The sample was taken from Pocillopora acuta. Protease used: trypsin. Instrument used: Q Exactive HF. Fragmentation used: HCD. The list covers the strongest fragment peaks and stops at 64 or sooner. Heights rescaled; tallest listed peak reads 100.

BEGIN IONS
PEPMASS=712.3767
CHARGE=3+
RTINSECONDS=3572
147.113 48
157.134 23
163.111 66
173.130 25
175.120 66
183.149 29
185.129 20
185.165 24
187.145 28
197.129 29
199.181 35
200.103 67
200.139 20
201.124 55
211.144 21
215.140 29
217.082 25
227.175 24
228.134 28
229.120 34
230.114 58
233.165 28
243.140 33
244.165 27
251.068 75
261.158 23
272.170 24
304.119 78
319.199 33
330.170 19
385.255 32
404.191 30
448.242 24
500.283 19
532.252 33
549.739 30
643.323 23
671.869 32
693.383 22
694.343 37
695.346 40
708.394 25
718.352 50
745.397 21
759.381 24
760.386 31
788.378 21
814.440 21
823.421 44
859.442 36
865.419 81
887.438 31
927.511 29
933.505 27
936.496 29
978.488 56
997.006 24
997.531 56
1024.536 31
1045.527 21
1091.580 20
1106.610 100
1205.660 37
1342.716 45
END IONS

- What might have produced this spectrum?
  AAGAFDLFHVGLLDFLETAK (prob. 0.99)

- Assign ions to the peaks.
  m/z 147.113: y1
m/z 200.103: b3
m/z 200.139: y2-H2O
m/z 201.124: y2-NH3
m/z 319.199: y3
m/z 448.242: y4
m/z 671.869: y12²⁺
m/z 708.394: y6
m/z 745.397: y13²⁺
m/z 823.421: y7
m/z 936.496: y8
m/z 997.006: y18²⁺
m/z 1106.610: y10
m/z 1205.660: y11
m/z 1342.716: y12

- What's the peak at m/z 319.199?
  The ion y3 gives the peak at m/z 319.199; it corresponds to the last 3 residues (TAK), charge 1+.